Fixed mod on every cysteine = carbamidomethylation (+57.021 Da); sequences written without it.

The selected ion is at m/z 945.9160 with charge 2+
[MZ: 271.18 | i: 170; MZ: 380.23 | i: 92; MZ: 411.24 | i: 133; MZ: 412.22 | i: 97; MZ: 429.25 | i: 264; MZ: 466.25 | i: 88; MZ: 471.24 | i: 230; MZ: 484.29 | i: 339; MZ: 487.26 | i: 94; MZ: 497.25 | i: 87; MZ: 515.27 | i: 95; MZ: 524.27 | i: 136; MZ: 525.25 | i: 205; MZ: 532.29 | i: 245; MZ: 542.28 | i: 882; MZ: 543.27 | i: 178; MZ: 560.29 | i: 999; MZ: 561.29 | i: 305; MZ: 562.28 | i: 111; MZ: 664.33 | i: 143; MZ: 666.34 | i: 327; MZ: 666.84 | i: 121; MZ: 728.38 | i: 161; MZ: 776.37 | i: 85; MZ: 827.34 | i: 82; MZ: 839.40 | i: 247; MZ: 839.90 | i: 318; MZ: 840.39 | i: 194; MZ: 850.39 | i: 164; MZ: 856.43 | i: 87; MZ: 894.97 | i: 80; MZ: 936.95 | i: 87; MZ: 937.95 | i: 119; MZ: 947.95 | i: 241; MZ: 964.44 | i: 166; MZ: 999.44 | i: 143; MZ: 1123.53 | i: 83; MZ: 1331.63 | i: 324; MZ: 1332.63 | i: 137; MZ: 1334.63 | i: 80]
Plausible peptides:
1. NVGASMPAGAANADSEDWK: 0.99
PTMs: none; Monoisotopic mass: 1889.8214 Da; Precursor error: -2.1 ppm; Backbone bonds with an ion: 8 of 18; Measured neutral mass: 1889.817 Da; Order taken from the database: N1-G3, A4-S5, P7-A8, G9-A10, A13-D14, S15-K19
Labelled peaks:
[MZ: 271.18 | i: 170 | ann: b3; MZ: 380.23 | i: 92 | ann: ?; MZ: 411.24 | i: 133 | ann: b5-H2O; MZ: 412.22 | i: 97 | ann: ?; MZ: 429.25 | i: 264 | ann: b5; MZ: 466.25 | i: 88 | ann: ?; MZ: 471.24 | i: 230 | ann: ?; MZ: 484.29 | i: 339 | ann: ?; MZ: 487.26 | i: 94 | ann: ?; MZ: 497.25 | i: 87 | ann: ?; MZ: 515.27 | i: 95 | ann: ?; MZ: 524.27 | i: 136 | ann: ?; MZ: 525.25 | i: 205 | ann: ?; MZ: 532.29 | i: 245 | ann: a6; MZ: 542.28 | i: 882 | ann: b6-H2O; MZ: 543.27 | i: 178 | ann: ?; MZ: 560.29 | i: 999 | ann: b6; MZ: 561.29 | i: 305 | ann: b6 iso1; MZ: 562.28 | i: 111 | ann: ?; MZ: 664.33 | i: 143 | ann: y5; MZ: 666.34 | i: 327 | ann: y13++; MZ: 666.84 | i: 121 | ann: ?; MZ: 728.38 | i: 161 | ann: b8; MZ: 776.37 | i: 85 | ann: ?; MZ: 827.34 | i: 82 | ann: ?; MZ: 839.40 | i: 247 | ann: b10-NH3 or y17++; MZ: 839.90 | i: 318 | ann: ?; MZ: 840.39 | i: 194 | ann: ?; MZ: 850.39 | i: 164 | ann: y7; MZ: 856.43 | i: 87 | ann: b10; MZ: 894.97 | i: 80 | ann: ?; MZ: 936.95 | i: 87 | ann: precursor-H2O++; MZ: 937.95 | i: 119 | ann: ?; MZ: 947.95 | i: 241 | ann: ?; MZ: 964.44 | i: 166 | ann: y8; MZ: 999.44 | i: 143 | ann: ?; MZ: 1123.53 | i: 83 | ann: ?; MZ: 1331.63 | i: 324 | ann: y13; MZ: 1332.63 | i: 137 | ann: y13 iso1; MZ: 1334.63 | i: 80 | ann: ?]

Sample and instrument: Sample: Saccharomyces cerevisiae. Vacuoles isolated from stationary-phase yeast cells; label-free LC-MS/MS acquired on Orbitrap Eclipse and timsTOF Pro for cross-validation. Recorded for this sample: strain: BY4741; material: isolated vacuoles; genotype: vps35 deletion; time: stationary phase. Digested with trypsin. Fragment m/z values are accurate only to about 0.5.